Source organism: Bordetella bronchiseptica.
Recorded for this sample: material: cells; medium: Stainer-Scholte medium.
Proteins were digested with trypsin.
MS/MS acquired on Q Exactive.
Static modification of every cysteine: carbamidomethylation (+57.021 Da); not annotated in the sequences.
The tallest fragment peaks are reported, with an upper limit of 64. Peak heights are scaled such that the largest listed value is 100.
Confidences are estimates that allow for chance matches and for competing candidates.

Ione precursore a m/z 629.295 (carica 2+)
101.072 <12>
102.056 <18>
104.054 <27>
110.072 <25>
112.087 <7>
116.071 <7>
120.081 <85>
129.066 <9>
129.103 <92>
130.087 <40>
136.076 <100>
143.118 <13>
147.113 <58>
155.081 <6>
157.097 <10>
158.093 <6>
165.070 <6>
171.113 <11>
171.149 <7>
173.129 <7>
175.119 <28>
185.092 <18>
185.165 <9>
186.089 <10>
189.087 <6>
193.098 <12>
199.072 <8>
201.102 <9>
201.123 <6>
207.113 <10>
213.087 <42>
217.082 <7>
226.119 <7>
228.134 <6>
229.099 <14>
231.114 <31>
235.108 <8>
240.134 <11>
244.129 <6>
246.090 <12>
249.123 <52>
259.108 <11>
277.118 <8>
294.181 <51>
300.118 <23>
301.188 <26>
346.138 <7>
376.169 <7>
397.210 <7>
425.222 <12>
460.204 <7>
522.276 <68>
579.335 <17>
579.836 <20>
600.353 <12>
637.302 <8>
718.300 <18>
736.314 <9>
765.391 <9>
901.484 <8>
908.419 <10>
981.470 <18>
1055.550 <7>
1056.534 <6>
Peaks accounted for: y1 (147.11), y2 (294.18), y3 (425.22), y4 (522.28), y5 (637.30), y6 (765.39), y8 (981.47), b2 (277.12), b6 (736.31), y1-H2O (129.10), y1-NH3 (130.09), b2-H2O (259.11), b3-H2O (346.14), b6-H2O (718.30), a1 (102.06), a2 (249.12), internal-DP-CO (185.09), internal-SE-CO (189.09), internal-SE-H2O (199.07), internal-FS-CO (207.11), internal-DP (213.09), internal-SE (217.08), internal-PM (229.10), internal-FS (235.11), internal-KD (244.13), internal-PMF (376.17), internal-SEKD (460.20), imm. M (104.05), imm. F (120.08)
Sequence: EFSEKDPMFK (0.99)
Modifications: none
Formula: C57H84N12O18S
Monoisotopic mass: 1256.5747 Da
Share of listed intensity explained: 59%
Source protein: ABC transporter, substrate-binding protein, family 7 (L490_1942, A0ABR4RFF2)
Position in protein: 320-329
Precursor neutral mass: 1256.575 Da